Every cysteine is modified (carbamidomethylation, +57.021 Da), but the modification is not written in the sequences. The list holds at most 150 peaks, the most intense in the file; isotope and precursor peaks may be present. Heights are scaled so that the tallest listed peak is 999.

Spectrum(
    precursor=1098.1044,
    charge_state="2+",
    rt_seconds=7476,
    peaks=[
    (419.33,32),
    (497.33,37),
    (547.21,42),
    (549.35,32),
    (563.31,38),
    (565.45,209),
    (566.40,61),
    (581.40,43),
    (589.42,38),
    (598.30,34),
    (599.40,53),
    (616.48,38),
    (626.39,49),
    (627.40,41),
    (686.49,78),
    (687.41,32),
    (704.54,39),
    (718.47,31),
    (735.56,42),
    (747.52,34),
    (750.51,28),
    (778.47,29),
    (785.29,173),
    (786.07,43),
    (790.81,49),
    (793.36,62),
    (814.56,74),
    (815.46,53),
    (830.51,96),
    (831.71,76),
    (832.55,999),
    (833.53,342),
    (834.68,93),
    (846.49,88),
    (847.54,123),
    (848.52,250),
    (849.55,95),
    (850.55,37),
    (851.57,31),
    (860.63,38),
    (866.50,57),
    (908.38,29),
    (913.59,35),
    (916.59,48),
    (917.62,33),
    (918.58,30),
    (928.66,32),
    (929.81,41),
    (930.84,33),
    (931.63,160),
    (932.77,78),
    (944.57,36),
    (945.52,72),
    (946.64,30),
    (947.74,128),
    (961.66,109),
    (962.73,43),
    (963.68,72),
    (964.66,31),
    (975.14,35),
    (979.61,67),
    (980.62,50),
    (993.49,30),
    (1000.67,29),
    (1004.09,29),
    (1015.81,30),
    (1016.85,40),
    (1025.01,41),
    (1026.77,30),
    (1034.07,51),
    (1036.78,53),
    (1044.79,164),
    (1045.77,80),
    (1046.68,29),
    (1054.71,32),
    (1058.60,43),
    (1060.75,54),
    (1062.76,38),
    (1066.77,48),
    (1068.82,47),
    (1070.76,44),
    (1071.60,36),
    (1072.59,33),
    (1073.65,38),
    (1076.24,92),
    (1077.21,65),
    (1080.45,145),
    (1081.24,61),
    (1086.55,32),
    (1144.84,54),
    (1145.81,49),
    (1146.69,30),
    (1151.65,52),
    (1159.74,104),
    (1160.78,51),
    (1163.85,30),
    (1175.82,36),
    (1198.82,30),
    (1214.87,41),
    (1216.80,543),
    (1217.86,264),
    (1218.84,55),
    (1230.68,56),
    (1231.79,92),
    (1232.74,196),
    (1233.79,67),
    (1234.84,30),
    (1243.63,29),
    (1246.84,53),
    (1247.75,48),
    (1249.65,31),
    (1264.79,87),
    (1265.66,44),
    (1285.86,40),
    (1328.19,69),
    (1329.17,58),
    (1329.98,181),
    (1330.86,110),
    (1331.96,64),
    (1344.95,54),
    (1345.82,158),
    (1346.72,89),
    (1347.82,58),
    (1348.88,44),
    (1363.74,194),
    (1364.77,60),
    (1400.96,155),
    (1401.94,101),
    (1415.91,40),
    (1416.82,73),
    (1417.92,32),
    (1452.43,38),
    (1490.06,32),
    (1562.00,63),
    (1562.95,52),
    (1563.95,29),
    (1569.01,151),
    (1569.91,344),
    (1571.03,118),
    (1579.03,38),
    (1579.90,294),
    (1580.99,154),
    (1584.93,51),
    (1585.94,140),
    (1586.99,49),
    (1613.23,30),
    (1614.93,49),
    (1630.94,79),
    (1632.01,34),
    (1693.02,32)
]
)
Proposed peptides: unidentified
Precursor neutral mass: 2194.194 Da

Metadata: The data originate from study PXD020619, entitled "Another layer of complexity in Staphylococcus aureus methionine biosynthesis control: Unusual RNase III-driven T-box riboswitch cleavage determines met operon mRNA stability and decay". Species: Staphylococcus aureus subsp. aureus str. Newman. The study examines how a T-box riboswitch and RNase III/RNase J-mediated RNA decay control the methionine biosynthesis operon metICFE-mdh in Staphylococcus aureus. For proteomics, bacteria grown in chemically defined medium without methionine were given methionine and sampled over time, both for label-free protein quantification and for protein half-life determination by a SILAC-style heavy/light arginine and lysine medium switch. Conditions of this sample: strain: Newman; material: cells; medium: chemically defined medium without methionine; treatment: methionine addition after methionine deprivation; dose: 10 mM methionine; time: 60 min after methionine addition; method: Orbitrap Elite, label-free. Protease: trypsin. The method of fragmentation was CID. Fragment masses are of low resolution, good to about 0.5 m/z.